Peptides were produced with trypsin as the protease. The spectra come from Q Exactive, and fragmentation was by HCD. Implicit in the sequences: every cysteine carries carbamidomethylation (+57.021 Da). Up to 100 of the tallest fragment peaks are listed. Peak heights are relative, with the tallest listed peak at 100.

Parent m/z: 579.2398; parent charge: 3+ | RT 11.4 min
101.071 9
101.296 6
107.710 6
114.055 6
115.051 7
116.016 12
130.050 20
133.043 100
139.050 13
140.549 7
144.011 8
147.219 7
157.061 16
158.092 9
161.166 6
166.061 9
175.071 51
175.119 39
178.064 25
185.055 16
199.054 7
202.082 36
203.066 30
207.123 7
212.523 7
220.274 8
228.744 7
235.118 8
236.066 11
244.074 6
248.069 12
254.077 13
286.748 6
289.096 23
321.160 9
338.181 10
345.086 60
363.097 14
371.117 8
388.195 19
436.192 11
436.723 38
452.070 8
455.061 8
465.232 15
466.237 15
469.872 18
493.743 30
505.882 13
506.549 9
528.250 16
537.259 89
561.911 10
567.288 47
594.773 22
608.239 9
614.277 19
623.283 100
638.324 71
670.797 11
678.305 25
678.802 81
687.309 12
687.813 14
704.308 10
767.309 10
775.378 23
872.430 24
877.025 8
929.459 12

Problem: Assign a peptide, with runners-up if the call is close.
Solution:
#1 DSCQGDSGGPHATQYR, 0.99

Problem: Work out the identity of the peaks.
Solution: {"133.043": "Imm-C(cam)", "623.283": "y(12)^2", "537.259": "y(10)^2", "678.802": "y(13)-17^2", "638.324": "y(5)", "345.086": "b(3)-18", "175.071": "a(2)", "567.288": "y(4)", "175.119": "y(1)", "436.723": "y(7)^2", "202.082": "int(SGG)", "493.743": "y(9)^2", "203.066": "b(2)", "678.305": "y(13)-18^2", "872.430": "y(7)", "775.378": "y(6)", "289.096": "int(CQ)", "594.773": "y(11)^2", "388.195": "y(6)^2", "614.277": "y(12)-18^2", "528.250": "y(10)-18^2", "185.055": "b(2)-18", "466.237": "y(3)", "465.232": "y(8)^2", "363.097": "b(3)", "687.813": "y(13)^2 M+1", "248.069": "int(SC)", "687.309": "y(13)^2", "929.459": "y(8)", "338.181": "y(2)", "158.092": "y(1)-17", "101.071": "Imm-Q", "235.118": "int(PH)", "207.123": "int(PH-28)", "115.051": "int(GG)"}